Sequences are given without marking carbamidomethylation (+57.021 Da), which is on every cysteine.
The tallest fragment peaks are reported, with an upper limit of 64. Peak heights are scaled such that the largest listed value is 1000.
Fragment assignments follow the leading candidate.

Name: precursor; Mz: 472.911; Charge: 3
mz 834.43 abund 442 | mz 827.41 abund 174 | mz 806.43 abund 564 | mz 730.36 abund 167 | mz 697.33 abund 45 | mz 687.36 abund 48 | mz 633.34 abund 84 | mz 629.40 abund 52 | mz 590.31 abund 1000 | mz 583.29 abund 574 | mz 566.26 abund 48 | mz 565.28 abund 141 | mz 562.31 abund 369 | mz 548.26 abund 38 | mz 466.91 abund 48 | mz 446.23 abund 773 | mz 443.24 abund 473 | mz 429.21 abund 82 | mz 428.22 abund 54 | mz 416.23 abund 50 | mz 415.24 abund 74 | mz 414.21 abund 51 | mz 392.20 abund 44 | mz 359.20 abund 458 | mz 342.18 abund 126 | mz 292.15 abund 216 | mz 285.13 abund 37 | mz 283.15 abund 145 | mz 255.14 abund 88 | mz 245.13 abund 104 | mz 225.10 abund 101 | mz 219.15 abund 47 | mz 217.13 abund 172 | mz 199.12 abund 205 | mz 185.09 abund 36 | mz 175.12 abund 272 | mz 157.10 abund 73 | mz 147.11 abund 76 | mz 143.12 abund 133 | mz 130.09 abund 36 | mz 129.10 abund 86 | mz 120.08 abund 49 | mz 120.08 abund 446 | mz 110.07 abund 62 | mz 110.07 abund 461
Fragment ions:
175.12 → y1
359.20 → y3
446.23 → y4
583.29 → y5
292.15 → y5 2+
730.36 → y6
827.41 → y7
414.21 → y7 2+
199.12 → b1
443.24 → b3
590.31 → b4
687.36 → b5
834.43 → b6
342.18 → y3-NH3
428.22 → y4-H2O
429.21 → y4-NH3
565.28 → y5-H2O
566.26 → y5-NH3
283.15 → y5-H2O 2+
415.24 → a3
562.31 → a4
806.43 → a6
466.91 → precursor-H2O 3+
157.10 → int SP-CO
185.09 → int SP
217.13 → int PF-CO
225.10 → int HS
245.13 → int PF
285.13 → int FH
392.20 → int PFF
110.07 → Imm-H
120.08 → Imm-F
Top hit: [+42.0106]-RPFFPFHSPSR - firm
Modified residues: acetylation on the N-terminus | Monoisotopic mass: 1415.7099 Da | Matched intensity: 90% | Protein: Alpha-crystallin B chain (CRYAB, P02511) | Protein's organism: Homo sapiens | Observed mass: 1415.711 Da

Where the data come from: This sample is of Homo sapiens origin. Sample details: clinical group: histologically normal; time: adult; material: kidney; extract: SDS-PAGE gel protein fractionation; method: gel fractionation, LTQ Orbitrap Elite; fraction: 28. Protease: trypsin. Fragmentation method: HCD.